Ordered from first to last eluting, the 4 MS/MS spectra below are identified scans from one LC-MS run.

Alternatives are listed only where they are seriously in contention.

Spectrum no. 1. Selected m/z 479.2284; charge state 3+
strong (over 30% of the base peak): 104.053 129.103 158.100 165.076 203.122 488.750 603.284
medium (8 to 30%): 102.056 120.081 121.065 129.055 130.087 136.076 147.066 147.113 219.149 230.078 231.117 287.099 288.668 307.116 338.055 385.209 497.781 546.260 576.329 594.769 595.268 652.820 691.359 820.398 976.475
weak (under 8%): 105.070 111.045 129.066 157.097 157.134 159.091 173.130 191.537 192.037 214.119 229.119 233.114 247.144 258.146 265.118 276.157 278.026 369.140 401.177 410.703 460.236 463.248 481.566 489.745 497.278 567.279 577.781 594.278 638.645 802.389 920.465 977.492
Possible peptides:
1) MVNDGVEDLRC(cam)K (confidence 99%)
PTMs: carbamidomethylation on C11 | Calculated monoisotopic mass: 1434.6595 Da | Protein's organism: Homo sapiens
Fragment matches:
203.122 → a2
603.284 → y10 2+
129.103 → y1-H2O
104.053 → M immonium
488.750 → y8 2+
820.398 → y6
576.329 → y4
652.820 → y11 2+
102.056 → E immonium
231.117 → b2
546.260 → y9 2+
147.113 → y1
595.268 → y10-NH3 2+ iso1
288.668 → y4 2+
230.078 → internal-ND
287.099 → internal-NDG
691.359 → y5
130.087 → y1-NH3
594.769 → y10-NH3 2+
157.097 → internal-GV
214.119 → internal-VN
463.248 → y3
229.119 → internal-VE
802.389 → y6-H2O
460.236 → y7 2+
594.278 → y10-H2O 2+
410.703 → y6 2+

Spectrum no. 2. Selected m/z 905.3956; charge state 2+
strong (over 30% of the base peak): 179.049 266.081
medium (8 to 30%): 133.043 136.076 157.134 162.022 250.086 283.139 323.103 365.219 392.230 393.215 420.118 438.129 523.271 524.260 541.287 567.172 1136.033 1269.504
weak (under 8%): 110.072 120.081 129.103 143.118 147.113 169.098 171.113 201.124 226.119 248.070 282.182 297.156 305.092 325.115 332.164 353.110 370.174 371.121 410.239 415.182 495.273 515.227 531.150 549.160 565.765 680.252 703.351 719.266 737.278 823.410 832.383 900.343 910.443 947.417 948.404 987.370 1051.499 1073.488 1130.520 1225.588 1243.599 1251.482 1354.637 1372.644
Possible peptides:
1) QPAIMPGQSYGLEDGSC(cam) (confidence 99%)
PTMs: carbamidomethylation on C17 | Calculated monoisotopic mass: 1808.7709 Da | Protein's organism: Homo sapiens
Fragment matches:
179.049 → y1
266.081 → y2
393.215 → b4-NH3
541.287 → b5
523.271 → b5-H2O
438.129 → y4
1269.504 → y12
133.043 → C(cam) immonium
283.139 → internal-PGQ
420.118 → y4-H2O
323.103 → y3
567.172 → y5
392.230 → b4-H2O
524.260 → b5-NH3
136.076 → Y immonium
1130.520 → b11
305.092 → y3-H2O
823.410 → b8
410.239 → b4
910.443 → b9
248.070 → y2-H2O
1243.599 → b12
226.119 → b2
169.098 → internal-PA
900.343 → y8
549.160 → y5-H2O
282.182 → internal-PAI
1251.482 → y12-H2O
171.113 → internal-GL
370.174 → internal-PGQS
297.156 → b3
143.118 → internal-GL-CO
1225.588 → b12-H2O
987.370 → y9
737.278 → y7
1372.644 → b13
1354.637 → b13-H2O
719.266 → y7-H2O
415.182 → internal-GLED
680.252 → y6

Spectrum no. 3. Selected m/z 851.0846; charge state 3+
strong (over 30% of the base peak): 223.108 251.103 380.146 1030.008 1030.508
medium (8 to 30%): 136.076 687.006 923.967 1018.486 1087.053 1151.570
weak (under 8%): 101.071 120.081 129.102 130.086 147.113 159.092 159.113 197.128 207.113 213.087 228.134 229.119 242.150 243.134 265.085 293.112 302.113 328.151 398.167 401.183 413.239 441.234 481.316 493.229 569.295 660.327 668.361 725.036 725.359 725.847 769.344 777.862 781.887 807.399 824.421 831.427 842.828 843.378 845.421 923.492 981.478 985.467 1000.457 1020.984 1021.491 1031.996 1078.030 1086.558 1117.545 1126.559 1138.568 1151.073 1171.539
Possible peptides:
1) SYELPDGQVITIGNERFRC(cam)PEA (confidence 90%)
PTMs: carbamidomethylation on C19 | Calculated monoisotopic mass: 2550.2173 Da
Fragment matches:
1030.508 → y18 2+ iso1
1030.008 → y18 2+
223.108 → a2
380.146 → b3
251.103 → b2
923.967 → y16 2+
1151.570 → y20 2+ iso1
1087.053 → y19 2+ iso1
136.076 → Y immonium
1086.558 → y19 2+
725.359 → y12 2+
981.478 → y17 2+
120.081 → F immonium
1151.073 → y20 2+
1021.491 → y18-NH3 2+
831.427 → y14 2+
781.887 → y13 2+
1078.030 → y19-NH3 2+
493.229 → b4
213.087 → internal-PD
398.167 → internal-PDGQ
293.112 → internal-YE
101.071 → Q immonium
243.134 → internal-EL
228.134 → internal-QV

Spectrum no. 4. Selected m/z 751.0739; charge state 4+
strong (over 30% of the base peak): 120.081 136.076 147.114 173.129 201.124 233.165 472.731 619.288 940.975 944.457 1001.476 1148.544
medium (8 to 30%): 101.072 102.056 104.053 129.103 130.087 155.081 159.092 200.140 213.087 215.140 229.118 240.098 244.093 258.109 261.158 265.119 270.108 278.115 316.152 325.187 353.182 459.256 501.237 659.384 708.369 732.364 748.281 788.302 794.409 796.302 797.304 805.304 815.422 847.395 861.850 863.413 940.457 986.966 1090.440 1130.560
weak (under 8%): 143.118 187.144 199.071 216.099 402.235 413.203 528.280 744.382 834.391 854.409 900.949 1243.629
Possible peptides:
1) SLDQTDM(ox)HGDSEYNIMFGPDIC(cam)GPGTK (confidence 95%)
PTMs: oxidation on M7 and carbamidomethylation on C22 | Calculated monoisotopic mass: 3000.2576 Da | Protein's organism: Homo sapiens
Fragment matches:
120.081 → F immonium
173.129 → a2
136.076 → Y immonium
944.457 → y9
1001.476 → y10
1148.544 → y11
201.124 → b2
147.114 → y1
472.731 → y9 2+
619.288 → y6
805.304 → b14 2+
104.053 → M immonium
459.256 → y5
129.103 → y1-H2O
847.395 → y8
501.237 → y10 2+
732.364 → y7
213.087 → internal-PD
102.056 → E immonium
278.115 → internal-YN
130.087 → y1-NH3
316.152 → b3
861.850 → b15 2+
229.118 → internal-LD
270.108 → internal-GPD
244.093 → internal-DQ
101.072 → Q immonium
796.302 → b14-H2O 2+
155.081 → internal-GP
748.281 → b13 2+
402.235 → y4
216.099 → internal-DQ-CO

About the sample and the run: The sample originates from Homo sapiens. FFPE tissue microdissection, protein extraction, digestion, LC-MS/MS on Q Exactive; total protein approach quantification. Experimental condition: material: colorectal tissue, microdissected cells (FFPE); clinical group: adenoma. Fragmentation = HCD.